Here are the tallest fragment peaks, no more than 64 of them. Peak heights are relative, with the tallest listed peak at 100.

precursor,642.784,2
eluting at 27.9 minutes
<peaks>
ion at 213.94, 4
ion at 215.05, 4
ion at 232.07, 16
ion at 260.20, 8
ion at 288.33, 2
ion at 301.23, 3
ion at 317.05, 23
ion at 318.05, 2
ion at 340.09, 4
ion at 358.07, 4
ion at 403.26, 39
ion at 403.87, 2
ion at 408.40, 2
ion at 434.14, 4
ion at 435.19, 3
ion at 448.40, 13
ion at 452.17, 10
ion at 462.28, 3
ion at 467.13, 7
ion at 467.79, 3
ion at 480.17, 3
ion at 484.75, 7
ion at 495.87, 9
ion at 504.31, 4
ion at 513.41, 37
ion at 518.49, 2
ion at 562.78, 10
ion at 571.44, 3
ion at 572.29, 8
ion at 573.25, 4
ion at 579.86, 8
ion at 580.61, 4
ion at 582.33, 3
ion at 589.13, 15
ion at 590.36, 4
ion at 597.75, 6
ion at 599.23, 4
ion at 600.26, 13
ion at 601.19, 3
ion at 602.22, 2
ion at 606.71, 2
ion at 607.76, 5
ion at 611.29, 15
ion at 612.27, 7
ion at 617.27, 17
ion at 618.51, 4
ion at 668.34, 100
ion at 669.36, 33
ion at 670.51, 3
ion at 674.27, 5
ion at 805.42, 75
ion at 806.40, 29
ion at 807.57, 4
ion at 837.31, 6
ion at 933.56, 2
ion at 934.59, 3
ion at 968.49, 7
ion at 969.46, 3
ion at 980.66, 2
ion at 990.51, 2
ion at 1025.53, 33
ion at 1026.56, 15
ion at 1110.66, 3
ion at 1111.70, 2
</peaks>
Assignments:
288.33,y2+ +IR
448.40,y3+ +C[Carbamidomethyl]
611.29,y4+ +Y
668.34,y5+ +G
805.42,y6+ +H
403.26,y6++
968.49,y7+ +Y
484.75,y7++
1025.53,y8+ +G
513.41,y8++
562.78,y9++ +V
260.20,b2+ +C[Carbamidomethyl]V
317.05,b3+ +G
480.17,b4+ +Y
617.27,b5+ +H
674.27,b6+ +G
837.31,b7+ +Y
462.28,b4-H2O+
599.23,b5-H2O+
600.26,b5-NH3+
232.07,a2+
452.17,a4+
601.19,b5-NH3+ isotope
612.27,y4+ isotope
669.36,y5+ isotope
806.40,y6+ isotope
1026.56,y8+ isotope
Possible sequences:
1. C[Carbamidomethyl]VGYHGYC[Carbamidomethyl]IR	very high
Matched intensity: 78% | Observed mass: 1283.553 Da

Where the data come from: Sample species: Gallus gallus. The study asks how the proteome of the hen egg vitelline membrane changes during 28 days of egg storage at 4 °C and at 20 °C. Membranes from freshly laid eggs and from stored eggs were pooled (six pools of four eggs per condition) and analysed by label-free GeLC-MS/MS in technical triplicate. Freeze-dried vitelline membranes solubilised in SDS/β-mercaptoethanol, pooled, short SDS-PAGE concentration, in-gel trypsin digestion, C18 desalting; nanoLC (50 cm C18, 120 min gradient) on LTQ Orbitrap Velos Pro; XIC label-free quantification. Experimental condition: strain: Lohmann Tradition laying hens; material: egg vitelline membrane; time: 0 days (freshly laid); treatment: none (freshly laid). Digestion was done with trypsin. Which instrument? LTQ Orbitrap Velos. Fragment m/z values are accurate only to about 0.5.